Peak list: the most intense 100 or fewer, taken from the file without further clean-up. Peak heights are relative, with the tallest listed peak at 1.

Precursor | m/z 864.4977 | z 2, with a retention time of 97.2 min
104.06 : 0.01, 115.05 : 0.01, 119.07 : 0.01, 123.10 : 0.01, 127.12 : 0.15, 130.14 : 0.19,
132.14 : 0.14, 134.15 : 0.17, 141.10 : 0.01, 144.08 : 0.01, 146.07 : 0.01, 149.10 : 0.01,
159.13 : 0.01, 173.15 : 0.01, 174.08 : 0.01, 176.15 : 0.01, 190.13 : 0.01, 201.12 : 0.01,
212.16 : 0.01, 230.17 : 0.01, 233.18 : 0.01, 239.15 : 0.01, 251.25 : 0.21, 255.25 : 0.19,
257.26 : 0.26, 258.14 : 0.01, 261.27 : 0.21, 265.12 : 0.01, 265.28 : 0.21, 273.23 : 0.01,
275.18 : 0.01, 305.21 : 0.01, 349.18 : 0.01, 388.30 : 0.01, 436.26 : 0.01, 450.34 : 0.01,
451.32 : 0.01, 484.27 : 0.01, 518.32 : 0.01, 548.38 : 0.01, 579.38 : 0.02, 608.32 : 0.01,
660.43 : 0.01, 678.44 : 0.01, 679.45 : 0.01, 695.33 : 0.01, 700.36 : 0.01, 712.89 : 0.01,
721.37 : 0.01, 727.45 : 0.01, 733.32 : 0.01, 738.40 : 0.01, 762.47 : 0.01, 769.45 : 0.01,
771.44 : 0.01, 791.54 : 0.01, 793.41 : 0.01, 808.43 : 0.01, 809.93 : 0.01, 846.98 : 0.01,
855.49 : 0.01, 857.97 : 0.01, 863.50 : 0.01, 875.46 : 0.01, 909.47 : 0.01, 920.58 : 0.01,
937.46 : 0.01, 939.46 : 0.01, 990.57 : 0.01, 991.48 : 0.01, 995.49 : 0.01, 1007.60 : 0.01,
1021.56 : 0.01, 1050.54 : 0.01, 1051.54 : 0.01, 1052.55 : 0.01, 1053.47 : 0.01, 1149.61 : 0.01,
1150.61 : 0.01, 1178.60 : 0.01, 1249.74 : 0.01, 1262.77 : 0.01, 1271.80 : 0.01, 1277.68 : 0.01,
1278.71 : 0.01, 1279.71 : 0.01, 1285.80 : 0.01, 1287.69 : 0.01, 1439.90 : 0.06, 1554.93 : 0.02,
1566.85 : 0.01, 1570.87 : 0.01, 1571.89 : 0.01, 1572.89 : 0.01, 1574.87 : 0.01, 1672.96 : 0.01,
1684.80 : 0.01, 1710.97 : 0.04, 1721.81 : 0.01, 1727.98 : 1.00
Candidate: [Acetyl]-MDK[TMTpro]SELVQK[TMTpro]
Conf.: probable
Other possibilities: nothing close
Modified residues: acetylation on the N-terminus, a TMTpro tag on K3 and a TMTpro tag on K9 | Intensity explained: 59% | Backbone bonds with an ion: 8 of 8 | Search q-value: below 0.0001 | Observed mass: 1726.981 Da
Explained peaks: 1727.98 precursor+, 130.14 tag reporter, 134.15 tag reporter, 127.12 tag reporter, 132.14 tag reporter, 1439.90 y7+, 579.38 y2+, 1554.93 y8+, 678.44 y3+, 1050.54 b6+, 791.54 y4+, 937.46 b5+, 1149.61 b7+, 451.32 y1+, 146.07 a1+, 1150.61 b7+ isotope, 855.49 precursor-H2O++, 1051.54 b6+ isotope, 1007.60 y6+, 920.58 y5+, 1052.55 b6+ 2nd isotope, 305.21 cleaved tag, 1277.68 b8+, 769.45 y8-NH3++, 990.57 y6-NH3+, 679.45 y3+ isotope, 660.43 y3-H2O+

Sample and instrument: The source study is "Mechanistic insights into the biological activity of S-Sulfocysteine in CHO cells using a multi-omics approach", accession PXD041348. This one is from Cricetulus griseus. Sample conditions: run type: fraction series; strain: CHO-K1 GS; material: cells; extract: tryptic peptides, high pH reversed-phase fraction; fraction: fraction 3. Enzyme used for proteolysis: trypsin. Recorded on timsTOF Pro.